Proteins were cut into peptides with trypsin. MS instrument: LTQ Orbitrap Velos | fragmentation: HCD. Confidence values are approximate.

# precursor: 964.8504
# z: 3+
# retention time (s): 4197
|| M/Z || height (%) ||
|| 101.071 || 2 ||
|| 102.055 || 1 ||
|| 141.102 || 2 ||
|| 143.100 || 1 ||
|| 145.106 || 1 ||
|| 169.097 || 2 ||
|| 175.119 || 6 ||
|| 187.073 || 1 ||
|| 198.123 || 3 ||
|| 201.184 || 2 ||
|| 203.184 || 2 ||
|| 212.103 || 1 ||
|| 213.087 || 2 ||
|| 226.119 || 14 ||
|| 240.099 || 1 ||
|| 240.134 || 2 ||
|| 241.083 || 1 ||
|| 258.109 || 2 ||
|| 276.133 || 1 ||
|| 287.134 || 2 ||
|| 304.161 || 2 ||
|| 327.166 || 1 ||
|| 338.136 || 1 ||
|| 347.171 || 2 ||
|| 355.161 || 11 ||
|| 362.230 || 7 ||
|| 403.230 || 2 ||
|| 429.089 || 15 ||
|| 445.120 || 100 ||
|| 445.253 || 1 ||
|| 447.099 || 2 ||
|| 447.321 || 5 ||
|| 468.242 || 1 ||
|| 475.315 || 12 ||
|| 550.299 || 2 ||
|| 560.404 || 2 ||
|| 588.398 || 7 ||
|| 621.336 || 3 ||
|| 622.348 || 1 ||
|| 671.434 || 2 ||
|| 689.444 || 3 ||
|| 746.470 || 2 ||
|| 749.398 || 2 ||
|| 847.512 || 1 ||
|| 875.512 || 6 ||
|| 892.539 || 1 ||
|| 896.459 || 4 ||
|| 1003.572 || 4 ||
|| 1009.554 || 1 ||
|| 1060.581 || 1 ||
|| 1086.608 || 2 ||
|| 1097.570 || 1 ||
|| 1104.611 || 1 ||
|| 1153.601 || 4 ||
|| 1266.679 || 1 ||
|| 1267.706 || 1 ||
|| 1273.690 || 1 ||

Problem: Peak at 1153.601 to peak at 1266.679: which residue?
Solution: Taking the difference yields 113.078, in agreement with leucine or isoleucine (L/I), residue mass 113.084.

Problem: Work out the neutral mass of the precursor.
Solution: Using (m/z − 1.00728) × 3, the mass is 2891.529 Da.

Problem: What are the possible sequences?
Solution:
1. [iTRAQ8plex]-GLLTGEQTPAPQELGSLFQAFVER, 99%

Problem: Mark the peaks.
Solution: 101.07: immonium Q, 102.06: immonium E, 175.12: y_1, 287.13: y_2-NH3, 304.16: y_2, 327.17: internal QTP, 347.17: internal FQA, 355.16: internal PQE, 362.23: b_1, 403.23: y_3, 447.32: a_2, 468.24: internal PQEL, 475.32: b_2, 550.30: y_4, 560.40: a_3, 588.40: b_3, 621.34: y_5, 622.35: y_5 M+1, 671.43: b_4-H2O, 689.44: b_4, 746.47: b_5, 749.40: y_6, 847.51: a_6, 875.51: b_6, 896.46: y_7, 1003.57: b_7, 1009.55: y_8, 1086.61: b_8-H2O, 1104.61: b_8, 1153.60: y_10, 1266.68: y_11

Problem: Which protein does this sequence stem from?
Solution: Secernin-2 (Scrn2, Q6AYR8, Rattus norvegicus), residues 394 to 417.